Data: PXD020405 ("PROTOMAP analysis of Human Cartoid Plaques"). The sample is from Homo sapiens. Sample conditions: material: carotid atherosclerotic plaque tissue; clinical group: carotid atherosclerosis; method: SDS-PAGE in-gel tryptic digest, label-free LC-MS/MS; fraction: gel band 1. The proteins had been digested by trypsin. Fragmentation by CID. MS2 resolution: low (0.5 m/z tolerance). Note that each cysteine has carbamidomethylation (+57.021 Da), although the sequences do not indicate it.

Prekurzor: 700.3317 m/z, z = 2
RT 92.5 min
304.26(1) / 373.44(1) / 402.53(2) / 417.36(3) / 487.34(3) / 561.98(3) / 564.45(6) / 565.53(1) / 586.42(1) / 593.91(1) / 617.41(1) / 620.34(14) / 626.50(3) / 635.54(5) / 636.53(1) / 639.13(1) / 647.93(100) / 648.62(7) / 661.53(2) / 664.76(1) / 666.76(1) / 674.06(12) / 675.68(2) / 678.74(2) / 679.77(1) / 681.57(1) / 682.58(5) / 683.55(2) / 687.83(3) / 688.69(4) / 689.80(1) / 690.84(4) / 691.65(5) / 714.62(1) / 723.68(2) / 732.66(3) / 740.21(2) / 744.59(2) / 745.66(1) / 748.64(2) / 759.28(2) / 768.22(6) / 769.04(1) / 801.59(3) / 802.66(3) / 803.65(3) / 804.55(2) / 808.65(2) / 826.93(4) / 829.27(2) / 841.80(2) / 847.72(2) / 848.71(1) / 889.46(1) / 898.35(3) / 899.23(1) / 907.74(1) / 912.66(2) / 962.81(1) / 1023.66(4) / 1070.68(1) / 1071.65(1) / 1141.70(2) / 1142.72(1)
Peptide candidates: none found
Precursor neutral mass: 1398.649 Da